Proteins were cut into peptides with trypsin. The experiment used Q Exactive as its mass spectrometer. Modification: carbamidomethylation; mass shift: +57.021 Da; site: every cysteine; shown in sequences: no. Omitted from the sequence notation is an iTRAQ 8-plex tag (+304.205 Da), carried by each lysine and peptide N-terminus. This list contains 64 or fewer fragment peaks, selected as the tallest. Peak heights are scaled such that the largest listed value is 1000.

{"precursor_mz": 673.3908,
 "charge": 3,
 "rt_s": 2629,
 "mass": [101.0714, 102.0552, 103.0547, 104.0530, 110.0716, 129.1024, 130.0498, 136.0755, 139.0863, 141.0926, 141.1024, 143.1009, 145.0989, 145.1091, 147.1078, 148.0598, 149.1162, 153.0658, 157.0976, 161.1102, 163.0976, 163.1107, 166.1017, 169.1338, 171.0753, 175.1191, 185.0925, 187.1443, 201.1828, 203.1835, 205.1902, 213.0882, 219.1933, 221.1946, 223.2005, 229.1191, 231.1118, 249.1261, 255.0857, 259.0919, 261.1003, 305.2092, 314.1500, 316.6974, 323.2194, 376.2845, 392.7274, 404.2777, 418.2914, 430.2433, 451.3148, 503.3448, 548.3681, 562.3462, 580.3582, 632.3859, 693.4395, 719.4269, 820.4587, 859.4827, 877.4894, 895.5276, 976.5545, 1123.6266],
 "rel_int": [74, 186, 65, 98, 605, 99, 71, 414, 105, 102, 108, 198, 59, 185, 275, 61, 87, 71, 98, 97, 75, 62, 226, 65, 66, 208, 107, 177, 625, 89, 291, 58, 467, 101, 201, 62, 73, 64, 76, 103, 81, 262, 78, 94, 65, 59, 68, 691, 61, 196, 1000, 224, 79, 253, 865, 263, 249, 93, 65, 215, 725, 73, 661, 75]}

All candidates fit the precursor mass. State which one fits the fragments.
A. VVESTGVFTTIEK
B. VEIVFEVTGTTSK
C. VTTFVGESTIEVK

The peptide is VVESTGVFTTIEK (A). Counting the matched b and y ions gives 12 for A, 2 for B and 2 for C.

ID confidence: 99%
Peak assignments: 102.06 (imm E), 129.10 (internal GV-CO), 157.10 (internal GV), 305.21 (cleaved tag), 376.28 (a1), 404.28 (b1), 451.31 (y1), 503.34 (b2), 562.35 (y2-H2O), 580.36 (y2), 632.39 (b3), 693.44 (y3), 719.43 (b4), 820.46 (b5), 859.48 (b6-H2O), 877.49 (b6), 895.53 (y5), 976.55 (b7), 1123.63 (b8)